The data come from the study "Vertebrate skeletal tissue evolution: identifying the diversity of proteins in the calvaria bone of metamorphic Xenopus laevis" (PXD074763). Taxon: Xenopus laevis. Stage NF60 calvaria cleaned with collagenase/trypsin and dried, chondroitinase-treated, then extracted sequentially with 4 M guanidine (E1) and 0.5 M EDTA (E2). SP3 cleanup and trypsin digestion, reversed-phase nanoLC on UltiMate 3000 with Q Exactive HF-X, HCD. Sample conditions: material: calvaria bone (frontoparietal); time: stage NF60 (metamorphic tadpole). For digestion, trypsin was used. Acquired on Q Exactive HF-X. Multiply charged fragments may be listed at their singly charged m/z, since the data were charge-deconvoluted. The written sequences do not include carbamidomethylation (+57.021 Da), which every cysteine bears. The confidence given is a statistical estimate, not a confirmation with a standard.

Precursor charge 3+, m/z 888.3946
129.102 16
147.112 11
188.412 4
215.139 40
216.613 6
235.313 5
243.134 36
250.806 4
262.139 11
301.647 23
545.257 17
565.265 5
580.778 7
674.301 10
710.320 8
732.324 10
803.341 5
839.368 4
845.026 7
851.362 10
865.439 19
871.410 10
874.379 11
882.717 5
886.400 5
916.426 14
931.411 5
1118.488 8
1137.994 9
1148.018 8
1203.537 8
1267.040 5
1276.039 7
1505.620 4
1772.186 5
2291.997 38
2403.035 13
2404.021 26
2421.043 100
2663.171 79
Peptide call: LEEGSDDKLEEGSDDKLEEGPEDK
Confidence in the match: 90%
Elemental formula: C108H171N27O51
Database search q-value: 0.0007
Protein match: Alpha-2-antiplasmin isoform X1 (serpinf2.L, A0A1L8HD88)
Position in protein: 121-144
Species: Xenopus laevis
Measured neutral mass: 2662.162 Da
Matched peaks:
ion	m/z
y1-H2O	129.102
y1	147.112
a2	215.139
b2	243.134
y2	262.139
y5	545.257
y6	674.301
y7	803.341
b8	874.379
parent-NH3+++	882.717
y16-H2O++	886.400
y8	916.426
y21-NH3++	1137.994
y23-NH3++	1267.040
y21	2291.997
y22-H2O	2403.035
y22-NH3	2404.021
y22	2421.043
parent	2663.171